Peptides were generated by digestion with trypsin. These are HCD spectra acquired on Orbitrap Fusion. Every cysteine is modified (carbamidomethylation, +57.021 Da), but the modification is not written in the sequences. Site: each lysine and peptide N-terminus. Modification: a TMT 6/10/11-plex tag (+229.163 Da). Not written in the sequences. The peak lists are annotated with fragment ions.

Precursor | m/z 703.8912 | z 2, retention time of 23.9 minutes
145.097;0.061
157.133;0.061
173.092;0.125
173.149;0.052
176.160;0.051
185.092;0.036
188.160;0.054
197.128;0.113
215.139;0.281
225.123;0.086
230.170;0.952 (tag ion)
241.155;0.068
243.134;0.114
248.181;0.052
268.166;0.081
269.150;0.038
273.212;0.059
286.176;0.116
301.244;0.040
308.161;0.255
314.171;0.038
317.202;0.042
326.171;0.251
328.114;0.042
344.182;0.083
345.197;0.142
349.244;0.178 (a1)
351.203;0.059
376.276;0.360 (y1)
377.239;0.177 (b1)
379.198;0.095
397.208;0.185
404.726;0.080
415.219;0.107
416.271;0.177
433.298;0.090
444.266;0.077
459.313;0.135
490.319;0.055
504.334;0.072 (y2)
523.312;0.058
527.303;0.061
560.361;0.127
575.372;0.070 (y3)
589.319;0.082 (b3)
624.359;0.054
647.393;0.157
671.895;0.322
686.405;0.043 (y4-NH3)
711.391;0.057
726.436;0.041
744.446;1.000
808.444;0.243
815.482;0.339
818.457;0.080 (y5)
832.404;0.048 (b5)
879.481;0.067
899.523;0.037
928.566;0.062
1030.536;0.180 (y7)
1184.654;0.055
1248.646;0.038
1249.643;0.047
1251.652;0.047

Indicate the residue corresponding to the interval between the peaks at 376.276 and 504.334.
The spacing of 128.058 matches glutamine (Q), whose residue mass is 128.059.

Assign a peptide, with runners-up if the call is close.
FPDDQAQK (0.98)

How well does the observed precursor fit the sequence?
Using the theoretical m/z of 703.8876, one obtains an error of +5.1 ppm.

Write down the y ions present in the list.
y1, y2, y3, y5 and y7.

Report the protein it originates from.
Golgin subfamily A member 4 (Golga4, Q5U4E6), residues 2235 to 2242.

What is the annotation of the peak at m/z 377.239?
m/z 377.239 = b1; the first residue (F), charge 1+.